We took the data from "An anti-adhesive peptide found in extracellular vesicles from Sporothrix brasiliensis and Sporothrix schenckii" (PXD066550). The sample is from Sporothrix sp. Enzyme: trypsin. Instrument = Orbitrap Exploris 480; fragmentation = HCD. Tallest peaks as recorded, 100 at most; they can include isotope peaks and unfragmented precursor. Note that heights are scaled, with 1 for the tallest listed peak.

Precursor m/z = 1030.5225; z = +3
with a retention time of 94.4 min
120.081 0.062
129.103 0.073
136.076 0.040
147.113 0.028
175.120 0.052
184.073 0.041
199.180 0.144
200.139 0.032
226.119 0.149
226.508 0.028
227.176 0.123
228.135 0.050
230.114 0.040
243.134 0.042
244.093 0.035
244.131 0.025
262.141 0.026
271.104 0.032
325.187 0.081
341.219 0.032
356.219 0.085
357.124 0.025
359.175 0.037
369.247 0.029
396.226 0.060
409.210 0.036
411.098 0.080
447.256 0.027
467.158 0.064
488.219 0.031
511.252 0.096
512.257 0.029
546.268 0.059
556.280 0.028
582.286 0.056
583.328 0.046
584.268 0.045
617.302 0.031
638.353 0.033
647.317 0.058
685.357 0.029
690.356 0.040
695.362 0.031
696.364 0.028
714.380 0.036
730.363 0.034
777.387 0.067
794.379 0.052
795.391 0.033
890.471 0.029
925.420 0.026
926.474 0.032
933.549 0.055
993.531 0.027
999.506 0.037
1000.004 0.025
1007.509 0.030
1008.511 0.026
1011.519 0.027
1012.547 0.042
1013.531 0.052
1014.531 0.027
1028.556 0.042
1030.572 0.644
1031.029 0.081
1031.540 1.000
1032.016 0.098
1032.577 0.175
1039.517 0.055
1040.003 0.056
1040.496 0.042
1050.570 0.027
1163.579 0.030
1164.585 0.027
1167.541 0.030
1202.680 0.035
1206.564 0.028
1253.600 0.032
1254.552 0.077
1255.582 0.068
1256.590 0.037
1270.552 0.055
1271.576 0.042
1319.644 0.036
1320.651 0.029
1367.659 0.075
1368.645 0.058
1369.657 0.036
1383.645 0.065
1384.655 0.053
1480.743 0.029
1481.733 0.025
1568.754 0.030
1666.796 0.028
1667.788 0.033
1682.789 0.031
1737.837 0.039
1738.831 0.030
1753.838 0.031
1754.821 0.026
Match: LLEM(+15.99)NLLNAPQVADAILSNQMFTHFDK
Probability: 0.95
Modifications: oxidation on M4 | Formula: C137H217N35O42S2 | Monoisotopic mass: 3088.5362 Da | Mass error: +3.1 ppm | Share of listed intensity explained: 26% | Bonds covered: 17 of 26 | Neutral mass: 3088.546 Da | Order not shown by the fragments: M4-N5, L6-A9, P10-V12, D14-A15, N19-Q20
Labelled peaks: imm(F) 120.081 | y1-H2O 129.103 | y1 147.113 | a2 199.180 | b2 227.176 | y2-H2O 244.131 | y2 262.141 | PQV internal 325.187 | NLL internal 341.219 | b3 356.219 | LNAP internal 396.226 | y3 409.210 | PQVAD internal 511.252 | PQVAD internal isotope 512.257 | y4 546.268 | PQVADA internal 582.286 | y9++ 584.268 | b5 617.302 | y5 647.317 | y6 794.379 | y7 925.420 | b9-NH3 1011.519 | b9 1028.556 | y9 1167.541 | y10 1254.552 | y11 1367.659 | y12 1480.743 | y14 1666.796 | y14 isotope 1667.788 | y15 1737.837 | y15 isotope 1738.831